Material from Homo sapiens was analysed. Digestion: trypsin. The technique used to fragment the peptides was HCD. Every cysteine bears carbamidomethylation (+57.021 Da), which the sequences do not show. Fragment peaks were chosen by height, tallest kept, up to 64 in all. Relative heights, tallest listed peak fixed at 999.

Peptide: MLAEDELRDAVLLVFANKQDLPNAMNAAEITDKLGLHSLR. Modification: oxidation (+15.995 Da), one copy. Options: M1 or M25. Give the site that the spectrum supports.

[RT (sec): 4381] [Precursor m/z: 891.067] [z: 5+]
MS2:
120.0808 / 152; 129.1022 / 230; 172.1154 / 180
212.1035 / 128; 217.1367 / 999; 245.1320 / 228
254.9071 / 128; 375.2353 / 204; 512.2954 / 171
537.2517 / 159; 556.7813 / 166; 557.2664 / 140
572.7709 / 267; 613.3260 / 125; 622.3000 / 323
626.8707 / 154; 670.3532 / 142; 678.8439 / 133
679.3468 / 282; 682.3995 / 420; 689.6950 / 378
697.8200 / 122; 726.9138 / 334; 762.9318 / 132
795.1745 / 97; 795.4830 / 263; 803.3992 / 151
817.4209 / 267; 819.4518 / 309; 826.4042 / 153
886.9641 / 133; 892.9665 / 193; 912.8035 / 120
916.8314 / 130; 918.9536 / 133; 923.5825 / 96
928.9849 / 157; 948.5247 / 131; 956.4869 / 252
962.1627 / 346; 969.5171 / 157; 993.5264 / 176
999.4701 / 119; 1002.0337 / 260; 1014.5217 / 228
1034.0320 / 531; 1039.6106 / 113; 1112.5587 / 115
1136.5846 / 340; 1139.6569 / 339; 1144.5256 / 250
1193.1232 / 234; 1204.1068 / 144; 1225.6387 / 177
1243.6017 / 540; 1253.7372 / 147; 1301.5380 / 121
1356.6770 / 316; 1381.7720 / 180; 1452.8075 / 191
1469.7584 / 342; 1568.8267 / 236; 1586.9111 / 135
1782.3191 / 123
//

Compatible with y19^3 at 689.6950, y19^2 at 1034.0320 and b11 at 1243.6017: M25. Not compatible: M1. M25 bears the modification, and the peptide is MLAEDELRDAVLLVFANKQDLPNAM[Oxidation]NAAEITDKLGLHSLR.

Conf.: near certain
Ion assignments:
120.0808  imm. F
212.1035  int PN
217.1367  a2
245.1320  b2
375.2353  y3
512.2954  y4
537.2517  b9^2
572.7709  b10^2
622.3000  b11^2
626.8707  y11^2
678.8439  b12^2
682.3995  y6
689.6950  y19^3
726.9138  y13^2
795.4830  y7
819.4518  y15^2
892.9665  y16^2
912.8035  y25^3
923.5825  y8
1002.0337  y19-CH4SO^2
1034.0320  y19^2
1136.5846  b20^2
1139.6569  y10
1144.5256  b10
1193.1232  b21^2
1243.6017  b11
1356.6770  b12
1381.7720  y12
1452.8075  y13
1469.7584  b13
1568.8267  b14